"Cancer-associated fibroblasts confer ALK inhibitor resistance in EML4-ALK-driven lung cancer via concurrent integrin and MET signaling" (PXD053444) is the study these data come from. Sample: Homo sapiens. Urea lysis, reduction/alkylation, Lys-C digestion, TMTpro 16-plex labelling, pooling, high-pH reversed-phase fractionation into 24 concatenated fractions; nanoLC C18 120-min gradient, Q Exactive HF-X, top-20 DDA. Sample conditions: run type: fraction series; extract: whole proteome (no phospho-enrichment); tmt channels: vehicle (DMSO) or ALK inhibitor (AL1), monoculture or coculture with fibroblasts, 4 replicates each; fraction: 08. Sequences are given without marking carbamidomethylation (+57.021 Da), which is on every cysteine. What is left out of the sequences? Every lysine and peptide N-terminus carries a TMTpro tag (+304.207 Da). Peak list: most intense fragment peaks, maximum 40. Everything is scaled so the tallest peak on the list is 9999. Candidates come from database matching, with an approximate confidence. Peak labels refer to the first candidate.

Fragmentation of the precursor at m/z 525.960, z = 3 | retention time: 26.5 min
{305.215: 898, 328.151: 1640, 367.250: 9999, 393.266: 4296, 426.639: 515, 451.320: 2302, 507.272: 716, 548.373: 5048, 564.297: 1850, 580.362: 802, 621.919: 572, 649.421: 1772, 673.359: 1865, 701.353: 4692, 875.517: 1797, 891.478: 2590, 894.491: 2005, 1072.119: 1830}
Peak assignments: 548.37 [y2] | 701.35 [b4] | 451.32 [y1] | 673.36 [a4] | 564.30 [b3] | 875.52 [y5] | 649.42 [y3] | 328.15 [int(PET)] | 305.22 [tag ion] | 507.27 [b2]
Peptide: SDGHPETPK - 99%
Modifications: only the fixed ones
Chemical formula: C56[13C]14H112N14[15N]4O22
Explained intensity: 50%
Backbone bonds with an ion: 6 of 8
Taxon: Homo sapiens
Precursor neutral mass: 1574.858 Da